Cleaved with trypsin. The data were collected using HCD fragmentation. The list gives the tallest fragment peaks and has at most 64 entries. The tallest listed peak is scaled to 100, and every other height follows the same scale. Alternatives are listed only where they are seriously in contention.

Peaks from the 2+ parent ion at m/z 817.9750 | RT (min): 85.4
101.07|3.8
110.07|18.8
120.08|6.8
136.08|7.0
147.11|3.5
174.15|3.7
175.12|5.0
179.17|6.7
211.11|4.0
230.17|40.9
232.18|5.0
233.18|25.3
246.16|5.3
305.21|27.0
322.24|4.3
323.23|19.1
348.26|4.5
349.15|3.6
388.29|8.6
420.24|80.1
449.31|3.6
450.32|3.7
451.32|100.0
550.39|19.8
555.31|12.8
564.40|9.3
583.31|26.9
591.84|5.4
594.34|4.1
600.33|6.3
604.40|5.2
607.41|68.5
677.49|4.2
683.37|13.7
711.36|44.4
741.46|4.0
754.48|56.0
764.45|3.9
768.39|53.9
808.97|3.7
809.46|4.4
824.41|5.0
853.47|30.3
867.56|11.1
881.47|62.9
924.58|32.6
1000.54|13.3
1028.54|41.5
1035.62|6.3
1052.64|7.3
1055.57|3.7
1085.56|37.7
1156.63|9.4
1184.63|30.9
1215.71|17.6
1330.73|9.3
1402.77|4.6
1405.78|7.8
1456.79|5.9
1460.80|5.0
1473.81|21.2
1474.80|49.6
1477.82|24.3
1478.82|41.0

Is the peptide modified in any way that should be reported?
Yes. Reportable: a TMTpro tag on the N-terminus and a TMTpro tag on K9.

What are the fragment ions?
[(101.07, "imm Q"), (120.08, "imm F"), (136.08, "imm Y"), (305.21, "tag ion"), (349.15, "int YQG"), (420.24, "b1"), (451.32, "y1"), (550.39, "y2"), (555.31, "a2"), (583.31, "b2"), (607.41, "y3"), (683.37, "a3"), (711.36, "b3"), (754.48, "y4"), (768.39, "b4"), (808.97, "precursor-H2O²⁺"), (809.46, "precursor-NH3²⁺"), (853.47, "a5"), (867.56, "y5"), (881.47, "b5"), (924.58, "y6"), (1000.54, "a6"), (1028.54, "b6"), (1035.62, "y7-NH3"), (1052.64, "y7"), (1085.56, "b7"), (1156.63, "a8"), (1184.63, "b8"), (1215.71, "y8")]

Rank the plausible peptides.
(tmtpro)-DYQGLFGVK(tmtpro)
Confidence: near certain, 99%
Competing matches: none found

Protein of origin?
Actin-binding LIM protein 1 (ABLIM1, O14639, Homo sapiens), residues 276 to 284.